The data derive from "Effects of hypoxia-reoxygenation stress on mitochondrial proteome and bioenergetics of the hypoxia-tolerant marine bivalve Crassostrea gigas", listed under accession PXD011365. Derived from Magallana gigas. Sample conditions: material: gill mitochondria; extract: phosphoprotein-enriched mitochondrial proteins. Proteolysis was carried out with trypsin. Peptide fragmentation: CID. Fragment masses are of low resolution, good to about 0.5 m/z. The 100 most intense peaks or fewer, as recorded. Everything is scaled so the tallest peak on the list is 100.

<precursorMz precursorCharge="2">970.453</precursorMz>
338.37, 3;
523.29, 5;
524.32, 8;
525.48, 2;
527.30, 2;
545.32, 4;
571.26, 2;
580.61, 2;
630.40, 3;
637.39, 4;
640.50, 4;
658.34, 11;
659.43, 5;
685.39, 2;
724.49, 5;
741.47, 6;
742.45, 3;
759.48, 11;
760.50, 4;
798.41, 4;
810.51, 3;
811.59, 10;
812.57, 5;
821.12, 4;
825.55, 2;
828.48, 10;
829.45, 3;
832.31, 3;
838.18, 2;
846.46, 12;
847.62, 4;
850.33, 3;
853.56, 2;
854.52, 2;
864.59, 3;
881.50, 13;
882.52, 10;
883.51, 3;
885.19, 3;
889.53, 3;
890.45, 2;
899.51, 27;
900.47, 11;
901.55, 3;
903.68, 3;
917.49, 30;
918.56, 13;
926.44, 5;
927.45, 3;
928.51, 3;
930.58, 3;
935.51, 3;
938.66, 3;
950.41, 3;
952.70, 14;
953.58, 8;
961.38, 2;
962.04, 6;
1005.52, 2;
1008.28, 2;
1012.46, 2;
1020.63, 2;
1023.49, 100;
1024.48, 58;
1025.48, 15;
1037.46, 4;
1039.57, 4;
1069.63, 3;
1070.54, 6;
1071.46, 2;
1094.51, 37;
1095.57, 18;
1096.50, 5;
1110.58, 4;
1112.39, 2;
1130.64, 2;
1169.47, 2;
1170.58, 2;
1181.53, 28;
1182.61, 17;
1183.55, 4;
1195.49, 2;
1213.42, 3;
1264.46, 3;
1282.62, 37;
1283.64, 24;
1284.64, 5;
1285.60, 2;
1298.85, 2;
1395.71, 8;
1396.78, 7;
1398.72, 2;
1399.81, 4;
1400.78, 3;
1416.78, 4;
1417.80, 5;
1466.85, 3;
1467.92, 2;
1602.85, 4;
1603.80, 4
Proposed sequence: GLEC(+71.04)AITSAPDSSIGEYR (strong)
Elemental formula: C81H130N22O31S
Monoisotopic mass: 1938.8993 Da
Cleavages seen: 11 of 17
Measured neutral mass: 1938.891 Da
Interpreted peaks: y4 at 524.32, y4 iso1 at 525.48, b5-H2O at 527.30, b5 at 545.32, a6 at 630.40, y5 at 637.39, b6 at 658.34, b6 iso1 at 659.43, y6 at 724.49, b7-H2O at 741.47, b7-H2O iso1 at 742.45, b7 at 759.48, b7 iso1 at 760.50, y7 at 811.59, y7 iso1 at 812.57, b8-H2O at 828.48, b8 at 846.46, b8 iso1 at 847.62, b9-H2O at 899.51, b9-H2O iso1 at 900.47, b9 at 917.49, b9 iso1 at 918.56, y8 at 926.44, y8 iso1 at 927.45, y9-H2O at 1005.52, y9 at 1023.49, y9 iso1 at 1024.48, y10 at 1094.51, y10 iso1 at 1095.57, y11 at 1181.53, y11 iso1 at 1182.61, y12 at 1282.62, y12 iso1 at 1283.64, y13 at 1395.71, y13 iso1 at 1396.78, b14-H2O at 1398.72, b14 at 1416.78, b16 at 1602.85, b16 iso1 at 1603.80